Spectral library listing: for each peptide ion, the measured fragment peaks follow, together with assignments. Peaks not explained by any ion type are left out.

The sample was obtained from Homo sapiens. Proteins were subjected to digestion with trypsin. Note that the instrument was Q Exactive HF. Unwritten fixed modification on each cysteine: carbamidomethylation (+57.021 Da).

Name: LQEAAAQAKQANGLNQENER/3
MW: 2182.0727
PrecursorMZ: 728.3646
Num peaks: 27
175.119 23 y1
200.103 30 internal AQ
225.123 40 b2-NH3
242.150 100 b2
271.140 19 internal AAQ
329.146 17 internal QEA
371.193 26 b3
547.246 18 y4
675.306 20 y5
789.349 54 y6
835.915 19 y15++
836.414 23 y15++ iso1
871.435 20 y16++
871.931 23 y16++ iso1
906.954 28 y17++
907.451 36 y17++ iso1
959.455 60 y8
962.965 32 y18-NH3++
971.473 54 y18++
971.972 71 y18++ iso1
1073.498 39 y9
1144.536 54 y10
1255.569 18 y11-NH3
1272.594 54 y11
1400.691 21 y12
1471.728 19 y13
1472.724 20 y13 iso1
Confidence in the match: 0.99